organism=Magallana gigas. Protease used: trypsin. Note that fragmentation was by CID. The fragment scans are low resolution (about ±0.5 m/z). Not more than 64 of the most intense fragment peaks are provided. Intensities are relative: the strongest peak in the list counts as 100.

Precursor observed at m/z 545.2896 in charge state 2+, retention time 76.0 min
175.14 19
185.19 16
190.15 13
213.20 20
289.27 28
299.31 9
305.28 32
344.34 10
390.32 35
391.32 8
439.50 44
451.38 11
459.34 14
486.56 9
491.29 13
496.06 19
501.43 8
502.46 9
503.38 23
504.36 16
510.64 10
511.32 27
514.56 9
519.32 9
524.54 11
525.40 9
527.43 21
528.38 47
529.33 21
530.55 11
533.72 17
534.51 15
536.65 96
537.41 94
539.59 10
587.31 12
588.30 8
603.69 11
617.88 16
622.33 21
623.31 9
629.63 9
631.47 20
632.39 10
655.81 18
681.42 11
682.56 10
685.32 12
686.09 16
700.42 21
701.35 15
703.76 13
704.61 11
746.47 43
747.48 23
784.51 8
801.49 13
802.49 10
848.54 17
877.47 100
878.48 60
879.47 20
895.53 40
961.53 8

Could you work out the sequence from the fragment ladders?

Precursor m/z 545.2896, charge 2+, neutral mass 1088.565 Da.

y ions read from the C-terminal end; the starting point is water plus a proton (19.018):
y1 175.14: +156.12 = R
y(n) 289.27: +114.13 = a mass that would fit N, or G + G
y(n) 390.32: +101.05 = T
y(n) 503.38: +113.06 = L/I
y(n) 631.47: +128.09 = K/Q
y(n) 746.47: +115.00 = D
y(n) 877.47: +131.00 = M
Step from the last y ion to MH+: 212.10 = maybe D + P, or L/I + V; order not shown

The b series is read from the N-terminus and starts from a proton (1.007):
b2 213.20: +212.19 = maybe D + P, or L/I + V; order not shown
b3 344.34: +131.14 = M
b4 459.34: +115.00 = D
b5 587.31: +127.97 = K/Q
b6 700.42: +113.11 = L/I
b7 801.49: +101.07 = T
Remainder from the last b ion to MH+ minus water: 270.07 = maybe N + R; order not shown

These singly charged ions give only part of the sequence: [212.19]MD(K/Q)LT[114.13]R. Each L may be isoleucine.

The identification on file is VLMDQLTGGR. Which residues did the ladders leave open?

Gap 212.19 -> VL (212.152)
Gap 114.13 -> GG (114.043)
The peptide's calculated mass is 1088.565 Da.

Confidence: 0.99
Peak labels: y1 +R 175.14, y3 +GG 289.27, y4 +T 390.32, y5 +L 503.38, y6 +Q 631.47, y7 +D 746.47, y8 +M 877.47, y8++ 439.50, y9++ +L 496.06, b2 +VL 213.20, b3 +M 344.34, b4 +D 459.34, b5 +Q 587.31, b6 +L 700.42, b7 +T 801.49, b7-NH3 784.51, a2 185.19, prec-H2O++ 536.65, y4 M+1 391.32, y6 M+1 632.39, y7 M+1 747.48, y8 M+1 878.48